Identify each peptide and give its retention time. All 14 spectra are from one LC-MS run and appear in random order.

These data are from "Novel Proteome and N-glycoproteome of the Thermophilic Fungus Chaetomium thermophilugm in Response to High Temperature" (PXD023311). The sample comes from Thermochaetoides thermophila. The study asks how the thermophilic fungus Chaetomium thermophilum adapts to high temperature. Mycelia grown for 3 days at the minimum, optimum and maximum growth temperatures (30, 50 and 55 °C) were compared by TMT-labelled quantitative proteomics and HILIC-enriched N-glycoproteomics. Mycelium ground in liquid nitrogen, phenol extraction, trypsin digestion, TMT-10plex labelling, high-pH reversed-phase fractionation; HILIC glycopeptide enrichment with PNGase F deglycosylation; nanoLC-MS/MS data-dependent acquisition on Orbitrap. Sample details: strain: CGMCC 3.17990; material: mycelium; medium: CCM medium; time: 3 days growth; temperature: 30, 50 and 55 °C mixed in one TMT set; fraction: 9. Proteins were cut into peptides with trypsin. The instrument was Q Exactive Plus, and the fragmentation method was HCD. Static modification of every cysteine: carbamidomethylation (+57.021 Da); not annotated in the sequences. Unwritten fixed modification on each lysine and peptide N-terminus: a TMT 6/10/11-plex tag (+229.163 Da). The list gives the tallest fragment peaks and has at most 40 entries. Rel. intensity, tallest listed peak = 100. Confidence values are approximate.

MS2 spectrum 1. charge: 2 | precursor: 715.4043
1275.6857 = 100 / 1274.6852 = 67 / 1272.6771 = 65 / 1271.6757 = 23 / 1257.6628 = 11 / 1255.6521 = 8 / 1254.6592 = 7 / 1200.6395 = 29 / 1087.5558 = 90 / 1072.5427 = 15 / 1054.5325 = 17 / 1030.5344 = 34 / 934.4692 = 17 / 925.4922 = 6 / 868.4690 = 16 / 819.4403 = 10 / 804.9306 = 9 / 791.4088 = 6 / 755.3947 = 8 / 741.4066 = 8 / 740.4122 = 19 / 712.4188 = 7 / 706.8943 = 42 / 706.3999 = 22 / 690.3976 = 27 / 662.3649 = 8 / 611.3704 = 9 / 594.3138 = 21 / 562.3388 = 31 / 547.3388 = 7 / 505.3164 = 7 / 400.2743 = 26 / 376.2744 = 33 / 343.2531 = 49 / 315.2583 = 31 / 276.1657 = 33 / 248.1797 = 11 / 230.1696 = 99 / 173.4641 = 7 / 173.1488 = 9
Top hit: LGPNEQGEK
Probability correct: 99%
Ions assigned: 230.1696 (cleaved tag), 315.2583 (a1), 343.2531 (b1), 376.2744 (y1), 400.2743 (b2), 505.3164 (y2), 562.3388 (y3), 611.3704 (b4), 690.3976 (y4), 706.3999 (prec-H2O++), 706.8943 (prec-NH3++), 712.4188 (a5), 740.4122 (b5), 819.4403 (y5), 868.4690 (b6), 925.4922 (b7), 1030.5344 (y7), 1054.5325 (b8), 1087.5558 (y8)
Recorded at 12.7 min

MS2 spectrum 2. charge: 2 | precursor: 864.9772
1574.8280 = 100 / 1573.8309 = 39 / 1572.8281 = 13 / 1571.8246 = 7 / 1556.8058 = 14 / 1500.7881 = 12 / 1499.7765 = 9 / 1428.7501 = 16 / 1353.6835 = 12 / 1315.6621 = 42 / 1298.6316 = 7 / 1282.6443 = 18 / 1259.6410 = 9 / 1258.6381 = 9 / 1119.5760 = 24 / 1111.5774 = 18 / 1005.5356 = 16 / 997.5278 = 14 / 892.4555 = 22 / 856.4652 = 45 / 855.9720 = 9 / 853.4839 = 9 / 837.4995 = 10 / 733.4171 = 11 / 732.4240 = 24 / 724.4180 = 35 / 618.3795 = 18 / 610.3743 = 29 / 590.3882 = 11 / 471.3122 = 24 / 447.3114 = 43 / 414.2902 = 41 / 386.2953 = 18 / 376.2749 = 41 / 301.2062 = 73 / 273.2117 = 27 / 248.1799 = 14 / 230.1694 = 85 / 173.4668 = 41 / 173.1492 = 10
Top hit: AIGFNCLNYAK
Probability correct: 99%
Ions assigned: 230.1694 (cleaved tag), 273.2117 (a1), 301.2062 (b1), 376.2749 (y1), 386.2953 (a2), 414.2902 (b2), 447.3114 (y2), 471.3122 (b3), 590.3882 (a4), 610.3743 (y3), 618.3795 (b4), 724.4180 (y4), 732.4240 (b5), 837.4995 (y5), 855.9720 (prec-H2O++), 856.4652 (prec-NH3++), 892.4555 (b6), 997.5278 (y6), 1005.5356 (b7), 1111.5774 (y7), 1119.5760 (b8), 1258.6381 (y8), 1259.6410 (y8 13C), 1282.6443 (b9), 1298.6316 (y9-NH3), 1315.6621 (y9), 1353.6835 (b10), 1428.7501 (y10)
Recorded at 25.7 min

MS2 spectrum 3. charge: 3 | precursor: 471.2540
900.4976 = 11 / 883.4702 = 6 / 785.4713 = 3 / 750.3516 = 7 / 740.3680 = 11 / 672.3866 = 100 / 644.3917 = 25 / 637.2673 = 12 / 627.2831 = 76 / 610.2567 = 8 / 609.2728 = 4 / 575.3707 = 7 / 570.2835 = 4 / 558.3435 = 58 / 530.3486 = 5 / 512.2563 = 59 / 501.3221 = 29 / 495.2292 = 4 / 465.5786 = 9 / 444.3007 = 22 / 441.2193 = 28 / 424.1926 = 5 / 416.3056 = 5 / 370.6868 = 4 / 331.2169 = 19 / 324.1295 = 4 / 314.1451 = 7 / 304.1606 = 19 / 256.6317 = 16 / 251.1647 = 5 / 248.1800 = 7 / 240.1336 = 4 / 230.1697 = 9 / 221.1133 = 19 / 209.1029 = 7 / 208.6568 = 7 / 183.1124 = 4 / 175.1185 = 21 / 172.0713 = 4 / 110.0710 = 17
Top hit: TIGGNLDAHER
Probability correct: 99%
Ions assigned: 110.0710 (imm H), 172.0713 (internal GN), 175.1185 (y1), 209.1029 (internal AH), 221.1133 (y3++), 230.1697 (cleaved tag), 256.6317 (y4++), 304.1606 (y2), 314.1451 (y5++), 324.1295 (internal DAH), 331.2169 (b1), 370.6868 (y6++), 416.3056 (a2), 424.1926 (y3-NH3), 441.2193 (y3), 444.3007 (b2), 465.5786 (prec-NH3+++), 495.2292 (y4-NH3), 501.3221 (b3), 512.2563 (y4), 530.3486 (a4), 558.3435 (b4), 609.2728 (y5-H2O), 610.2567 (y5-NH3), 627.2831 (y5), 644.3917 (a5), 672.3866 (b5), 740.3680 (y6), 785.4713 (b6), 883.4702 (b7-NH3), 900.4976 (b7)
Recorded at 11.1 min

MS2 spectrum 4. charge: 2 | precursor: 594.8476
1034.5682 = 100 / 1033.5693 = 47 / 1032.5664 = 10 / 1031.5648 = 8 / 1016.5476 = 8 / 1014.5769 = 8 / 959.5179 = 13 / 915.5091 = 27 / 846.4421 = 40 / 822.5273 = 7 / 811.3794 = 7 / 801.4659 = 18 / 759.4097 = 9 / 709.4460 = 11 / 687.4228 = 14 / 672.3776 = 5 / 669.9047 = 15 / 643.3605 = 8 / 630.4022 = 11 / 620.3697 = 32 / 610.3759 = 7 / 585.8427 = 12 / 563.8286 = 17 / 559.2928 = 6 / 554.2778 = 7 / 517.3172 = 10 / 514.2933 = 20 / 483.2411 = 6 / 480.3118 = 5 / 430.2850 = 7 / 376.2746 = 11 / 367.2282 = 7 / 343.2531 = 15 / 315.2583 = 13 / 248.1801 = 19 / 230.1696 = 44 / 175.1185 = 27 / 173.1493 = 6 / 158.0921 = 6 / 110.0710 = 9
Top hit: LSSLGNNVR
Probability correct: 99%
Ions assigned: 158.0921 (y1-NH3), 175.1185 (y1), 230.1696 (cleaved tag), 315.2583 (a1), 343.2531 (b1), 430.2850 (b2), 517.3172 (b3), 559.2928 (y5), 585.8427 (prec-H2O++), 630.4022 (b4), 672.3776 (y6), 687.4228 (b5), 759.4097 (y7), 801.4659 (b6), 846.4421 (y8), 915.5091 (b7), 1014.5769 (b8)
Recorded at 16.5 min

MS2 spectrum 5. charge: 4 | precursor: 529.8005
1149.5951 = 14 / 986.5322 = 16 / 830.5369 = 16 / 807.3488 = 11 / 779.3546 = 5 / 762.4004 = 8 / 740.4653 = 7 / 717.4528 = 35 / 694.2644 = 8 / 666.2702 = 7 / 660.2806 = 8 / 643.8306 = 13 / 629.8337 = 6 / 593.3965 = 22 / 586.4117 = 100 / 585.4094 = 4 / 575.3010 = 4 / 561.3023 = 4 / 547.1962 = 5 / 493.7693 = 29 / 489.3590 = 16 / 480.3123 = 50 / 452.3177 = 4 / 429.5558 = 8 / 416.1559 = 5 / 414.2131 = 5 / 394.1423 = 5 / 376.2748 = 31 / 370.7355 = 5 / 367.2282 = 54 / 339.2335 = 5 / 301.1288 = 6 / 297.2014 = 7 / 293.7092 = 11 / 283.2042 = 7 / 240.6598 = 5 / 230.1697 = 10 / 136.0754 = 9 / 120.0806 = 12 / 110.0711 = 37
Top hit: HILFMDYHLMPLK
Probability correct: 99%
Ions assigned: 110.0711 (imm H), 120.0806 (imm F), 136.0754 (imm Y), 230.1697 (cleaved tag), 240.6598 (b2++), 293.7092 (y3++), 297.2014 (b3++), 301.1288 (internal YH), 339.2335 (a1), 367.2282 (b1), 370.7355 (b4++), 376.2748 (y1), 394.1423 (internal FMD), 414.2131 (internal YHL), 416.1559 (internal DYH), 429.5558 (b8+++), 452.3177 (a2), 480.3123 (b2), 489.3590 (y2), 493.7693 (b6++), 547.1962 (internal MDYH), 575.3010 (b7++), 586.4117 (y3), 593.3965 (b3), 643.8306 (b8++), 717.4528 (y4), 740.4653 (b4), 762.4004 (y10++), 830.5369 (y5), 986.5322 (b6), 1149.5951 (b7)
Recorded at 29.2 min

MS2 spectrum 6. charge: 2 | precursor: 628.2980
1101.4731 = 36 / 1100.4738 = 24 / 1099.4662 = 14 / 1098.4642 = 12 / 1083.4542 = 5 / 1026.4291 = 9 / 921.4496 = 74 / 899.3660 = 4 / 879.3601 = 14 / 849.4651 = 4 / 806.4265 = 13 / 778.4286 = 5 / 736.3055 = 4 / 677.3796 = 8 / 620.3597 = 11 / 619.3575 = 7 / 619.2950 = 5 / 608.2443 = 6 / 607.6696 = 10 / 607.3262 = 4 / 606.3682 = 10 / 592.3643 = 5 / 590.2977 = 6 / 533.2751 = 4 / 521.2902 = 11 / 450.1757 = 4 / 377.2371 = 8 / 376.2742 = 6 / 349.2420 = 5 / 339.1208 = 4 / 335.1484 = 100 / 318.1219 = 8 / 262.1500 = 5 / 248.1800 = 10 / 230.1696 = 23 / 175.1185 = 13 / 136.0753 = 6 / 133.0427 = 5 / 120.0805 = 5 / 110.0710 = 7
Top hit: FGSVGEDCR
Probability correct: 99%
Ions assigned: 120.0805 (imm F), 133.0427 (imm C(cam)), 175.1185 (y1), 230.1696 (cleaved tag), 318.1219 (y2-NH3), 335.1484 (y2), 349.2420 (a1), 377.2371 (b1), 450.1757 (y3), 521.2902 (b3), 592.3643 (a4), 619.2950 (prec-H2O++), 620.3597 (b4), 677.3796 (b5), 778.4286 (a6), 806.4265 (b6), 879.3601 (y8), 921.4496 (b7)
Recorded at 15.0 min

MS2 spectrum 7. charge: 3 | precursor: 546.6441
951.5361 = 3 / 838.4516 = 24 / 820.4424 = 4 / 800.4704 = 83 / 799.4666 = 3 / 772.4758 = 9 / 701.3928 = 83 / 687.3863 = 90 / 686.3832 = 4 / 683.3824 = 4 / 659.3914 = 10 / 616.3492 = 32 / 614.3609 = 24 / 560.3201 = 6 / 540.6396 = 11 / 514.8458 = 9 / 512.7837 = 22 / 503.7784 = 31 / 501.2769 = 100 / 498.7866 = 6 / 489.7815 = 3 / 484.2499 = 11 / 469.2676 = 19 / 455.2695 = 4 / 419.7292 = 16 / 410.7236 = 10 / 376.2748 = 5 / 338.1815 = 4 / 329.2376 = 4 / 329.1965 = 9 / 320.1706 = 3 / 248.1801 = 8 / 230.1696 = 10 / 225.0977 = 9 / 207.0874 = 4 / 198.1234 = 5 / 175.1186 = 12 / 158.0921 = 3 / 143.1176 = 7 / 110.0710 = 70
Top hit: VTDAALHSIPASAR
Probability correct: 99%
Ions assigned: 110.0710 (imm H), 158.0921 (y1-NH3), 175.1186 (y1), 207.0874 (internal HS-H2O), 225.0977 (internal HS), 230.1696 (cleaved tag), 320.1706 (internal LHS-H2O), 329.2376 (b1), 338.1815 (internal LHS), 410.7236 (y8-H2O++), 419.7292 (y8++), 469.2676 (b7++), 484.2499 (y5-NH3), 501.2769 (y5), 503.7784 (b8-H2O++), 512.7837 (b8++), 540.6396 (prec-H2O+++), 560.3201 (b9-H2O++), 614.3609 (y6), 616.3492 (b4), 659.3914 (a5), 683.3824 (y7-H2O), 687.3863 (b5), 701.3928 (y7), 772.4758 (a6), 800.4704 (b6), 820.4424 (y8-H2O), 838.4516 (y8), 951.5361 (y9)
Recorded at 16.5 min

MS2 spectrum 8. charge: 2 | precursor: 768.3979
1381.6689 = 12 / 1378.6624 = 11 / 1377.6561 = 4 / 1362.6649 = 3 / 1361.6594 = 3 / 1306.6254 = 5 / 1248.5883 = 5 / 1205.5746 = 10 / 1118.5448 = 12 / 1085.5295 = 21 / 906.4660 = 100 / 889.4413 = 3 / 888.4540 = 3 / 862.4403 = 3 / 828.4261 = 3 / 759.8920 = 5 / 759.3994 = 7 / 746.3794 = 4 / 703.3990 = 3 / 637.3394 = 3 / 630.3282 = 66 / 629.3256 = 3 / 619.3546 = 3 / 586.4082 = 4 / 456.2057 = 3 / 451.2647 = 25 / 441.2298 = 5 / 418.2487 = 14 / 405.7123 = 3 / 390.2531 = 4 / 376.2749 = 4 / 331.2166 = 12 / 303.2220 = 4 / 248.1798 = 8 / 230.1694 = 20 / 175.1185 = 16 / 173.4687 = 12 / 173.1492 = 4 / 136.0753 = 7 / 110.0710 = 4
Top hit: TSPDPTAADYIR
Probability correct: 99%
Ions assigned: 136.0753 (imm Y), 175.1185 (y1), 230.1694 (cleaved tag), 303.2220 (a1), 331.2166 (b1), 390.2531 (a2), 418.2487 (b2), 451.2647 (y3), 456.2057 (internal PTAAD), 630.3282 (b4), 828.4261 (b6), 888.4540 (y8-H2O), 889.4413 (y8-NH3), 906.4660 (y8), 1085.5295 (b9), 1118.5448 (y10), 1205.5746 (y11), 1248.5883 (b10)
Recorded at 17.3 min

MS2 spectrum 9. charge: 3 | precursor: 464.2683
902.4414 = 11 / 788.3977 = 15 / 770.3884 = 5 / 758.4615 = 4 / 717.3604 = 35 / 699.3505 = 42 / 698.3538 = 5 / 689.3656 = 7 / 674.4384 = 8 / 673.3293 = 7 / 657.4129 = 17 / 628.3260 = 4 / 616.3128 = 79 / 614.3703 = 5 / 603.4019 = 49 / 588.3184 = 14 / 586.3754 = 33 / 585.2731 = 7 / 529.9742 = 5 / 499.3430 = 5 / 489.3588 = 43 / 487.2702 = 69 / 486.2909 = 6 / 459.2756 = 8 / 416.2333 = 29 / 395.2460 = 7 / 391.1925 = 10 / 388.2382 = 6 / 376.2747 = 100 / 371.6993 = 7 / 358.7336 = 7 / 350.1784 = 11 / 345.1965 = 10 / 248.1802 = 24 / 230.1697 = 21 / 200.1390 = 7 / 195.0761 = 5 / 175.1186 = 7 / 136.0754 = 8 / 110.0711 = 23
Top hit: DAAETANLK
Probability correct: 99%
Ions assigned: 230.1697 (cleaved tag), 345.1965 (b1), 376.2747 (y1), 388.2382 (a2), 416.2333 (b2), 459.2756 (a3), 487.2702 (b3), 489.3588 (y2), 586.3754 (y3-NH3), 588.3184 (a4), 603.4019 (y3), 616.3128 (b4), 657.4129 (y4-NH3), 674.4384 (y4), 689.3656 (a5), 699.3505 (b5-H2O), 717.3604 (b5), 758.4615 (y5-NH3), 770.3884 (b6-H2O), 788.3977 (b6), 902.4414 (b7)
Recorded at 13.9 min

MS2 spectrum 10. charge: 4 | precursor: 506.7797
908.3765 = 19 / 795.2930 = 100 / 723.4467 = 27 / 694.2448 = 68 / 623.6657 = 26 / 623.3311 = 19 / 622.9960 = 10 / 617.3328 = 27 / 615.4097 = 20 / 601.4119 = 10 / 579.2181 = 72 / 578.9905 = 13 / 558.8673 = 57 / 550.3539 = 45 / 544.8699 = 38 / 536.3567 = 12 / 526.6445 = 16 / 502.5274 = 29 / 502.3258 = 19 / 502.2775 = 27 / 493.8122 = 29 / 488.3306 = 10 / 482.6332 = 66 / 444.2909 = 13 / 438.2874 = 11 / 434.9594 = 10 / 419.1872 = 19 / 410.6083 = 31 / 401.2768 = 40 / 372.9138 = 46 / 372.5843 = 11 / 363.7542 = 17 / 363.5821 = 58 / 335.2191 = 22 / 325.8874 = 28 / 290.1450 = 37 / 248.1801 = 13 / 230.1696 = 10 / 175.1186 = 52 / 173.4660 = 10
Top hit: RKPYLITDCEDR
Probability correct: 99%
Ions assigned: 175.1186 (y1), 230.1696 (cleaved tag), 290.1450 (y2), 335.2191 (b4+++), 363.7542 (b2-NH3++), 372.9138 (b5+++), 410.6083 (b6+++), 419.1872 (y3), 444.2909 (b7+++), 482.6332 (b8+++), 493.8122 (b4-NH3++), 502.2775 (prec-H2O++++), 502.3258 (b4++), 502.5274 (prec-NH3++++), 550.3539 (b5-NH3++), 558.8673 (b5++), 578.9905 (b10+++), 579.2181 (y4), 615.4097 (b6++), 617.3328 (b11+++), 694.2448 (y5), 723.4467 (b8++), 795.2930 (y6), 908.3765 (y7)
Recorded at 13.7 min

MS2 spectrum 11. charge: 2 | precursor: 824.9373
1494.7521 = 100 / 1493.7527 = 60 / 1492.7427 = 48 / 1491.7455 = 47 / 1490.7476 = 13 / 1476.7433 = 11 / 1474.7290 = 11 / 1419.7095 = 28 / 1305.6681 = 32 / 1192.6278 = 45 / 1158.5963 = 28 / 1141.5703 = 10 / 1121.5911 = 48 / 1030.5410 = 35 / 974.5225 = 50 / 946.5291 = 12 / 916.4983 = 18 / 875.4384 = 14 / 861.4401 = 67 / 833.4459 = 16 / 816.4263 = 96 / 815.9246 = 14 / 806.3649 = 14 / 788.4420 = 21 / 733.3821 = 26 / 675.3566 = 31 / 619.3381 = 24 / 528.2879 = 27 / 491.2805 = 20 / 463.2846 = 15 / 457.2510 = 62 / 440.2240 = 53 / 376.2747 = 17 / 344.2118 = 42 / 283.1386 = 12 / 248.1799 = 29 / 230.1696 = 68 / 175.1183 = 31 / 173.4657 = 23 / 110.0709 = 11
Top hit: NFQNQIFAPGQR
Probability correct: 99%
Ions assigned: 175.1183 (y1), 230.1696 (cleaved tag), 283.1386 (internal PGQ), 344.2118 (b1), 440.2240 (y4-NH3), 457.2510 (y4), 463.2846 (a2), 491.2805 (b2), 528.2879 (y5), 619.3381 (b3), 675.3566 (y6), 733.3821 (b4), 788.4420 (y7), 816.4263 (prec-NH3++), 833.4459 (a5), 861.4401 (b5), 916.4983 (y8), 946.5291 (a6), 974.5225 (b6), 1030.5410 (y9), 1121.5911 (b7), 1141.5703 (y10-NH3), 1158.5963 (y10), 1192.6278 (b8), 1305.6681 (y11)
Recorded at 21.2 min

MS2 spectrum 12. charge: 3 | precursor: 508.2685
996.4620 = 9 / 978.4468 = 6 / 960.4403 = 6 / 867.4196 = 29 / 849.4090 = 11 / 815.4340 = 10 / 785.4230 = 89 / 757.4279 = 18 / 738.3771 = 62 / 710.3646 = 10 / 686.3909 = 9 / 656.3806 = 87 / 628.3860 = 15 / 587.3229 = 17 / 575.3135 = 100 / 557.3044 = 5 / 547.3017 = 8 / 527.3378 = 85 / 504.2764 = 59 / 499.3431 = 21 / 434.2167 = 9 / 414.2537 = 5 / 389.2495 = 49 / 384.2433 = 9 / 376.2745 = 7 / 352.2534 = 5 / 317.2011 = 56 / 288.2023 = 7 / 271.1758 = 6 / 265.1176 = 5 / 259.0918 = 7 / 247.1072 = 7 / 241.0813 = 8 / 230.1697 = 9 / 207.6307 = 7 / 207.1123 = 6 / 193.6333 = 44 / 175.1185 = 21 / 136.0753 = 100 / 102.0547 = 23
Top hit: SPLEEYADTLR
Probability correct: 99%
Ions assigned: 102.0547 (imm E), 136.0753 (imm Y), 175.1185 (y1), 230.1697 (cleaved tag), 241.0813 (internal EE-H2O), 259.0918 (internal EE), 271.1758 (y2-NH3), 288.2023 (y2), 317.2011 (b1), 389.2495 (y3), 414.2537 (b2), 434.2167 (y7++), 499.3431 (a3), 504.2764 (y4), 527.3378 (b3), 557.3044 (y5-H2O), 575.3135 (y5), 628.3860 (a4), 656.3806 (b4), 738.3771 (y6), 757.4279 (a5), 785.4230 (b5), 849.4090 (y7-H2O), 867.4196 (y7), 978.4468 (y8-H2O), 996.4620 (y8)
Recorded at 25.8 min

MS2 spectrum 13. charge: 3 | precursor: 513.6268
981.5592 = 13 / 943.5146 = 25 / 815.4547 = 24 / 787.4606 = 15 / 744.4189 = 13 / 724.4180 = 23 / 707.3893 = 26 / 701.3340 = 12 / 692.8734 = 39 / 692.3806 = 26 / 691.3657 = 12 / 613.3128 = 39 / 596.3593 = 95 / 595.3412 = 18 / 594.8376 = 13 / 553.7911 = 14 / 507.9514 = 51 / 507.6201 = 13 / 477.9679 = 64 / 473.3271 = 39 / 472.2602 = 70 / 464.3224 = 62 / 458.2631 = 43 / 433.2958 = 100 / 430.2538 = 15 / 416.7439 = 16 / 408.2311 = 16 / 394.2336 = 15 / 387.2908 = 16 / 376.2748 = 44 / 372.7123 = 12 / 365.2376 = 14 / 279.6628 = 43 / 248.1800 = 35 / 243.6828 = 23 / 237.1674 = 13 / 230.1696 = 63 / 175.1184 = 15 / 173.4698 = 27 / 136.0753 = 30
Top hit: RGDVSAQYGK
Probability correct: 99%
Ions assigned: 136.0753 (imm Y), 230.1696 (cleaved tag), 279.6628 (b3++), 372.7123 (b5++), 376.2748 (y1), 408.2311 (b6++), 433.2958 (y2), 472.2602 (b7++), 507.6201 (prec-H2O+++), 507.9514 (prec-NH3+++), 553.7911 (b8++), 596.3593 (y3), 707.3893 (y4-NH3), 724.4180 (y4), 744.4189 (b5), 787.4606 (a6), 815.4547 (b6), 943.5146 (b7), 981.5592 (y7)
Recorded at 10.0 min

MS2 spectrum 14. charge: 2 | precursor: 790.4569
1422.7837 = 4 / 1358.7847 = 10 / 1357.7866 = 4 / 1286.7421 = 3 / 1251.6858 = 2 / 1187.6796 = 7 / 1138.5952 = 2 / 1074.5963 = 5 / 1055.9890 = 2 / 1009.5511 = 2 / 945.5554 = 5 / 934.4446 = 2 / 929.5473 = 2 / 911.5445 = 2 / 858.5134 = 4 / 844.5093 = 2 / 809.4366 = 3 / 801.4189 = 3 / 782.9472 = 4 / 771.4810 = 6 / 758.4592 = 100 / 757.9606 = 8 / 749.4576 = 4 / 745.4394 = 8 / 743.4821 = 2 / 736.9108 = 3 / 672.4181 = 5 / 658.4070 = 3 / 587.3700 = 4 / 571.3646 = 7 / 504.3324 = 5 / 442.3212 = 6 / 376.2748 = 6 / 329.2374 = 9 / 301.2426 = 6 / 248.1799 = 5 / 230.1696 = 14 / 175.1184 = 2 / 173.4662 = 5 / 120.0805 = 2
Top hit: VLETVSAM(+15.99)GAK
Probability correct: 99%
Ions assigned: 230.1696 (cleaved tag), 301.2426 (a1), 329.2374 (b1), 376.2748 (y1), 442.3212 (b2), 504.3324 (y3), 571.3646 (b3), 587.3700 (y4-CH4SO), 658.4070 (y5-CH4SO), 672.4181 (b4), 743.4821 (a5), 745.4394 (y6-CH4SO), 758.4592 (prec-CH4SO++), 771.4810 (b5), 809.4366 (y6), 844.5093 (y7-CH4SO), 858.5134 (b6), 911.5445 (b7-H2O), 929.5473 (b7), 945.5554 (y8-CH4SO), 1009.5511 (y8), 1074.5963 (y9-CH4SO), 1138.5952 (y9), 1187.6796 (y10-CH4SO), 1251.6858 (y10)
Recorded at 19.4 min